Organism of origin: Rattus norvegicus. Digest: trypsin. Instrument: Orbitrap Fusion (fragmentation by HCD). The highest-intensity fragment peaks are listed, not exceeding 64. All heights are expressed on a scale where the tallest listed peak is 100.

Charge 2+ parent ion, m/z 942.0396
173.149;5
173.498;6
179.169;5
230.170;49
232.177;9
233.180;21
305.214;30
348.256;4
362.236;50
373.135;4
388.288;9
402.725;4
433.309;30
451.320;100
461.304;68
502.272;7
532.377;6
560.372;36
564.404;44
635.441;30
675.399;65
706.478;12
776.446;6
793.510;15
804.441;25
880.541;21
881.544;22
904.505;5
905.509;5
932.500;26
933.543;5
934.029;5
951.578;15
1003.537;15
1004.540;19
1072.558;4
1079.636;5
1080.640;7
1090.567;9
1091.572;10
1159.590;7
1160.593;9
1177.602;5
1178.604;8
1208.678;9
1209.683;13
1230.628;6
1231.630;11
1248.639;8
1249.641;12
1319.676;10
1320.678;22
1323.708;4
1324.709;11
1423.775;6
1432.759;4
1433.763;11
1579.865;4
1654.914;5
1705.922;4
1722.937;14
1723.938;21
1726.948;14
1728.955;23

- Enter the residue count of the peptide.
  Number of residues: 13.

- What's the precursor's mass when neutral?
  Subtract 1.00728 from the m/z and multiply the result by 2: 1882.065 Da.

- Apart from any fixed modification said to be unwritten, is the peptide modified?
  Yes. Present: a TMTpro tag on the N-terminus and a TMTpro tag on K13.

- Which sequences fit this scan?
  (+304.21)-GVVDEQASSAALK(+304.21) (prob. 0.99)

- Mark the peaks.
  {"305.214": "tag ion", "362.236": "b1", "373.135": "int DEQ", "433.309": "a2", "451.320": "y1", "461.304": "b2", "532.377": "a3", "560.372": "b3", "564.404": "y2", "635.441": "y3", "675.399": "b4", "706.478": "y4", "776.446": "a5", "793.510": "y5", "804.441": "b5", "880.541": "y6", "881.544": "y6 M+1", "904.505": "a6", "905.509": "a6 M+1", "932.500": "b6", "951.578": "y7", "1003.537": "b7", "1004.540": "b7 M+1", "1072.558": "b8-18", "1079.636": "y8", "1090.567": "b8", "1091.572": "b8 M+1", "1159.590": "b9-18", "1160.593": "b9-18 M+1", "1177.602": "b9", "1208.678": "y9", "1209.683": "y9 M+1", "1230.628": "b10-18", "1248.639": "b10", "1249.641": "b10 M+1", "1319.676": "b11", "1323.708": "y10", "1432.759": "b12"}

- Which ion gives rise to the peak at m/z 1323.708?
  At m/z 1323.708: y10, corresponding to the last 10 residues (DEQASSAALK), charge 1+.